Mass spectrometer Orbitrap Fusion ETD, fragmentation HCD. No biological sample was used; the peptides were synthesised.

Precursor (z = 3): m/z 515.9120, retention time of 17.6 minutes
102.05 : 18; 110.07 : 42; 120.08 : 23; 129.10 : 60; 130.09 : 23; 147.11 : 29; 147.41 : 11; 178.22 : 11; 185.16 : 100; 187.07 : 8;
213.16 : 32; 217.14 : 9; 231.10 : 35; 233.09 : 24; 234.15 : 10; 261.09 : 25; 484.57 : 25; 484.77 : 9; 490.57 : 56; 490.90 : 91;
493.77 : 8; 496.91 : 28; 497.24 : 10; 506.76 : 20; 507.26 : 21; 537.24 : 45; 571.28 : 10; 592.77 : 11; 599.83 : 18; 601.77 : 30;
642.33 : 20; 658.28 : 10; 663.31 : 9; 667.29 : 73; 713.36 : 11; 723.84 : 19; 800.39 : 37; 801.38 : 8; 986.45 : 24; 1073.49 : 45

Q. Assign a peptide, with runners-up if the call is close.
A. VIMESGESAASHEAK (99%)

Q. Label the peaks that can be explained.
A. y1 = 147.11, y5 = 571.28, y7 = 713.36, y8 = 800.39, y10 = 986.45, y11 = 1073.49, y11++ = 537.24, y12++ = 601.77, y13++ = 667.29, y14++ = 723.84, b2 = 213.16, y1-H2O = 129.10, y1-NH3 = 130.09, y12-H2O++ = 592.77, y13-H2O++ = 658.28, a2 = 185.16, internal GE = 187.07, internal ME-CO = 233.09, internal ME = 261.09, imm E = 102.05, imm H = 110.07

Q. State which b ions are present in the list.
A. b2.

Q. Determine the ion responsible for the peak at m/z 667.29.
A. m/z 667.29 is assigned as y13++, that is, the last 13 residues (MESGESAASHEAK), charge 2+.

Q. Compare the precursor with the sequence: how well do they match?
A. From the calculated m/z, 515.9120, an error of +0.1 ppm follows.

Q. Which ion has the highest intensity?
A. For m/z 185.16, the assignment is a2: the first 2 residues (VI), charge 1+, minus CO.